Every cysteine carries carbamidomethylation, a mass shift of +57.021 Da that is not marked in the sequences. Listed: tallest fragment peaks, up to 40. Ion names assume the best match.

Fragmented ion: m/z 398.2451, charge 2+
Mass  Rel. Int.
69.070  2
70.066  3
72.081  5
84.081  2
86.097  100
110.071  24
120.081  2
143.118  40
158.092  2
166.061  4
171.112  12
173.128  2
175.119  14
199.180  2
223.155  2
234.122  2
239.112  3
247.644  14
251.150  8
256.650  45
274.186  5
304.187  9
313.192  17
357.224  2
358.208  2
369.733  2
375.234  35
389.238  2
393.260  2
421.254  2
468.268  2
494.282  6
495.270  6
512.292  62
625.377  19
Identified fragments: 175.12 [y1] | 274.19 [y2] | 375.23 [y3] | 512.29 [y4] | 256.65 [y4++] | 625.38 [y5] | 313.19 [y5++] | 369.73 [y6++] | 171.11 [b2] | 421.25 [b4] | 158.09 [y1-NH3] | 357.22 [y3-H2O] | 358.21 [y3-NH3] | 494.28 [y4-H2O] | 495.27 [y4-NH3] | 247.64 [y4-H2O++] | 304.19 [y5-H2O++] | 143.12 [a2] | 393.26 [a4] | 389.24 [precursor-H2O++] | 223.16 [internal IH-CO] | 239.11 [internal HT] | 251.15 [internal IH] | 72.08 [imm(V)] | 86.10 [imm(L/I)] | 110.07 [imm(H)]
Possible identities:
  GLIHTVR, almost certain
Chemical formula: C35H62N12O9
Matched intensity: 96%
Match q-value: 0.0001
Taxon: Amycolatopsis mediterranei
Residues the ladder does not order: none

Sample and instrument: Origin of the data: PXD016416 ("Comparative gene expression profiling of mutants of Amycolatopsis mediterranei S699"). Species: Amycolatopsis mediterranei S699. Recorded for this sample: material: cells. Digestion was done with trypsin. The instrument was Q Exactive.